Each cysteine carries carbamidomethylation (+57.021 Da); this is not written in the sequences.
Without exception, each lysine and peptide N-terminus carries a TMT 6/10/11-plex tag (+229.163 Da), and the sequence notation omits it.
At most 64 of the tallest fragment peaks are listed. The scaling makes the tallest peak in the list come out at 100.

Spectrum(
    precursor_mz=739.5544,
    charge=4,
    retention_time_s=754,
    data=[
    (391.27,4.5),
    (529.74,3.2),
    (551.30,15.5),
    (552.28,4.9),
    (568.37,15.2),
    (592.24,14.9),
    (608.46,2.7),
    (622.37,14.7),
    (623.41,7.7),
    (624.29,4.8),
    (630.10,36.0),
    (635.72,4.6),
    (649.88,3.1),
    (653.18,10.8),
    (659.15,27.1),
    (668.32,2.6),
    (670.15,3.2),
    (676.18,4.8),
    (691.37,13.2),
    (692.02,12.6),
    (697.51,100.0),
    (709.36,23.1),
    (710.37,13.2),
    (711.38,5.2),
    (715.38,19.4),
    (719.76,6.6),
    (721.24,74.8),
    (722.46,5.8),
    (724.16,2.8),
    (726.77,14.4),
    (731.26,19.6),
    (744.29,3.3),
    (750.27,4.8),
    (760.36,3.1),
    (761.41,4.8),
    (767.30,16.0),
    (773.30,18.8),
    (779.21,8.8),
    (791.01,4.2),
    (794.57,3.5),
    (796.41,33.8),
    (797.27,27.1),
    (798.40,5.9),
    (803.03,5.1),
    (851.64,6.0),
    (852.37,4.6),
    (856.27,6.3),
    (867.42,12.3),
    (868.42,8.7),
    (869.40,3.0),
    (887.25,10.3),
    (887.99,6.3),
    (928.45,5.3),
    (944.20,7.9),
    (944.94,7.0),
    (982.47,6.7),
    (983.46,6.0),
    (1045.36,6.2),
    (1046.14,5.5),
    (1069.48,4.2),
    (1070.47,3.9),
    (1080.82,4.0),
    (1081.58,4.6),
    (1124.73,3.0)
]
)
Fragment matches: y3 +SER = 391.27, y4 +C = 551.30, y5 +A = 622.37, y6 +S = 709.36, y7 +S = 796.41, y8 +A = 867.42, y9 +D = 982.47, y10 +S = 1069.48, y20+++ = 731.26, b5 = 928.45, b13++ = 887.25, y6-H2O = 691.37, y4 isotope = 552.28, y5 isotope = 623.41, y6 isotope = 710.37, y8 isotope = 868.42
Putative peptide: RYESYGM(ox)HSDDDANSDASSACSER
Posterior probability: 0.99
Alternative assignments: none
Elemental formula: C113[13C]4H176N35[15N]O50S2 | Theoretical neutral mass: 2954.1882 Da | Error: +0.1 ppm | Intensity explained: 26% | Backbone bonds with an ion: 11 of 23 | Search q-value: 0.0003 | Precursor neutral mass: 2954.188 Da

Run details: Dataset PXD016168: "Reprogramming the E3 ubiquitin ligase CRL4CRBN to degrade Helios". Sample: Homo sapiens. Sample conditions: run type: fraction series; strain: Jurkat; material: cells; health: T-cell acute lymphoblastic leukemia cell line; time: 4 hours; tmt channels: vehicle (DMSO) x3, ALV1 1 µM, ALV2 1 µM; fraction: 23. Protease: trypsin. Acquisition: CID on Orbitrap Fusion Lumos. Fragments were measured at unit resolution, so match them within 0.5 m/z.